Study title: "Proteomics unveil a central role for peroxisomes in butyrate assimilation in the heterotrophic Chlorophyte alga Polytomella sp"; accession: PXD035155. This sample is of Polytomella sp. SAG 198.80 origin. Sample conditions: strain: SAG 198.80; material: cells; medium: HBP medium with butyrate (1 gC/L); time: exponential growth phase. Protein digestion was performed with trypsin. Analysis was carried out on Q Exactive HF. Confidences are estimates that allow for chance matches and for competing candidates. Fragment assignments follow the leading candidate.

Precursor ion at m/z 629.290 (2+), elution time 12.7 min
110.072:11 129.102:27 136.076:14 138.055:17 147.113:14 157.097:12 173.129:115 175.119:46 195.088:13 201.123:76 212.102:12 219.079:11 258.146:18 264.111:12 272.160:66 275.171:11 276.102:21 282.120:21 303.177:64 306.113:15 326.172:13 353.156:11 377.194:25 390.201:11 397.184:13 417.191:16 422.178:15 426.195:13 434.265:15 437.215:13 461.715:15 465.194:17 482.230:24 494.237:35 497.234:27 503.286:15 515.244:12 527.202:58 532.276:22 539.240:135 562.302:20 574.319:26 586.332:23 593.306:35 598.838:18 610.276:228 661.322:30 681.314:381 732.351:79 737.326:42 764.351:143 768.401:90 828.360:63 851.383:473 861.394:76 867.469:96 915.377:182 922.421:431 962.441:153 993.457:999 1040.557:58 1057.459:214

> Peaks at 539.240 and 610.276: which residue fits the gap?
The gap equals 71.036 and corresponds to alanine (A), which has a residue mass of 71.037.

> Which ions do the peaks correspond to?
175.119 -> y1+ +R, 539.240 -> y4+ +GC[+57.0215]F, 610.276 -> y5+ +A, 681.314 -> y6+ +A, 915.377 -> y8+ +SM[+15.9949], 1057.459 -> y10+ +AA, 201.123 -> b2+ +TV, 272.160 -> b3+ +A, 465.194 -> y3-NH3+, 764.351 -> y7-CH4SO+, 851.383 -> y8-CH4SO+, 922.421 -> y9-CH4SO+, 993.457 -> y10-CH4SO+, 173.129 -> a2+, 306.113 -> int. ASM[+15.9949]

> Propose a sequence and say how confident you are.
TVAASM[+15.9949]AAGC[+57.0215]FR (confidence 99%)

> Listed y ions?
y1, y4, y5, y6, y8 and y10.

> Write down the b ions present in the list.
b2 and b3.

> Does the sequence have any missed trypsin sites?
No, none.